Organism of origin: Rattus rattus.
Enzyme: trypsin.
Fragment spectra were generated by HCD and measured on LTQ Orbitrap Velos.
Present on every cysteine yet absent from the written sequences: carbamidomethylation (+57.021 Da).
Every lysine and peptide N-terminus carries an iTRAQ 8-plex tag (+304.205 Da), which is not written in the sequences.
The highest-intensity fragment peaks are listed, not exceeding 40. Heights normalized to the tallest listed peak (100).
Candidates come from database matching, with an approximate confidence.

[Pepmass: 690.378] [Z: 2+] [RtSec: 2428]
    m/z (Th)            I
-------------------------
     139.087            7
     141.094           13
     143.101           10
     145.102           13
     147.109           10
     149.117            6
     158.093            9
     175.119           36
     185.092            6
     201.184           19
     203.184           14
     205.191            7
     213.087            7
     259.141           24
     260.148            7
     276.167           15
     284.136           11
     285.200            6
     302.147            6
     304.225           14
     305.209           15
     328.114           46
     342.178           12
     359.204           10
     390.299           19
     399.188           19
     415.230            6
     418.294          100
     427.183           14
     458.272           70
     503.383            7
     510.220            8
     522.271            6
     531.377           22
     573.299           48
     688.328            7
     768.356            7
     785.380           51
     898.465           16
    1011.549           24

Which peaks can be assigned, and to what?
{"y1 +R": 175.119, "y2 +T": 276.167, "y4 +VM(+15.99)": 522.271, "b1 +L": 418.294, "b2 +I": 531.377, "y1-NH3": 158.093, "y2-NH3": 259.141, "y3-CH4SO": 359.204, "y4-CH4SO": 458.272, "y5-CH4SO": 573.299, "y6-CH4SO": 688.328, "y7-CH4SO": 785.380, "y8-CH4SO": 898.465, "a1": 390.299, "a2": 503.383, "internal-PDD": 328.114, "internal-PDDV": 427.183, "tag ion": 305.209, "y2-NH3+i": 260.148}

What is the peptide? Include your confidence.
LIPDDVM(+15.99)TR (prob. 0.99)

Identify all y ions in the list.
y1, y2 and y4.